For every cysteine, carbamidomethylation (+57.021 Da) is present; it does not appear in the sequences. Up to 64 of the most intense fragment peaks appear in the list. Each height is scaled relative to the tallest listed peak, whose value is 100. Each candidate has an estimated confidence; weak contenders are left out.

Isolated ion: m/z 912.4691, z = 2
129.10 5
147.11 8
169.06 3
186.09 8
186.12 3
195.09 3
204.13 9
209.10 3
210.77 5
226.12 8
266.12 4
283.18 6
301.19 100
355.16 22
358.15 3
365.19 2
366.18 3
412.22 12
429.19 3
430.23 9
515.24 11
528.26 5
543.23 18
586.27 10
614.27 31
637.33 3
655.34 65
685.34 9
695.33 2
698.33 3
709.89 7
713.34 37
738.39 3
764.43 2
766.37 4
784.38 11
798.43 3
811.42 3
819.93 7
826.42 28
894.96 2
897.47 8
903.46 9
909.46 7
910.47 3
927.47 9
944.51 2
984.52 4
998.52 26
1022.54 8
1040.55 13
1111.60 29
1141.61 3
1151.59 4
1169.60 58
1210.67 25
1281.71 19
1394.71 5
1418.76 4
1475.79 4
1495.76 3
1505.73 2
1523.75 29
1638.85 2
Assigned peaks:
- y1, 147.11
- y2, 204.13
- y3, 301.19
- y4, 430.23
- y6, 655.34
- y7, 784.38
- y8, 897.47
- y9, 998.52
- y10, 1111.60
- y11, 1210.67
- y12, 1281.71
- y13, 1418.76
- y13++, 709.89
- y14, 1475.79
- y14++, 738.39
- y15, 1638.85
- y15++, 819.93
- b2, 186.09
- b5, 543.23
- b6, 614.27
- b7, 713.34
- b8, 826.42
- b9, 927.47
- b10, 1040.55
- b11, 1169.60
- b13, 1394.71
- b14, 1523.75
- y1-H2O, 129.10
- y2-H2O, 186.12
- y3-H2O, 283.18
- y4-H2O, 412.22
- y6-H2O, 637.33
- y7-H2O, 766.37
- y15-NH3++, 811.42
- b2-NH3, 169.06
- b7-H2O, 695.33
- b9-H2O, 909.46
- b10-H2O, 1022.54
- b11-H2O, 1151.59
- b14-H2O, 1505.73
- a5, 515.24
- a6, 586.27
- a7, 685.34
- a8, 798.43
- a11, 1141.61
- a14, 1495.76
- prec-H2O++, 903.46
- internal GH, 195.09
- internal HA, 209.10
- internal PQ, 226.12
- internal GHA, 266.12
- internal EPQ, 355.16
- internal YGH, 358.15
- internal GHAV, 365.19
- internal YGHA, 429.19
Sequences that fit:
- GQYGHAVITLEPQEPGK (almost certain)
PTMs: none
Elemental formula: C81H126N22O26
Calculated monoisotopic mass: 1822.9214 Da
Mass error: +1.3 ppm
Matched intensity: 96%
Bond coverage: 14 of 16
From protein: Elongation factor G (fusA, Q0K611)
Position in protein: 513-529
Species: Cupriavidus necator
Order not fixed by the main ion series: G1-Q2, P12-Q13

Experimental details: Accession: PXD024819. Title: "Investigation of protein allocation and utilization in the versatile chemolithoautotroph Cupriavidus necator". The sample is from Cupriavidus necator H16. Recorded for this sample: strain: H16 (DSM 428); genome: GCA_000009285.2; material: whole cells; setting: chemostat steady state; medium: minimal medium, ammonium limitation (fructose carbon source); dilution rate: 0.25 per hour. Enzyme: trypsin. Data were collected with HCD fragmentation on Q Exactive HF.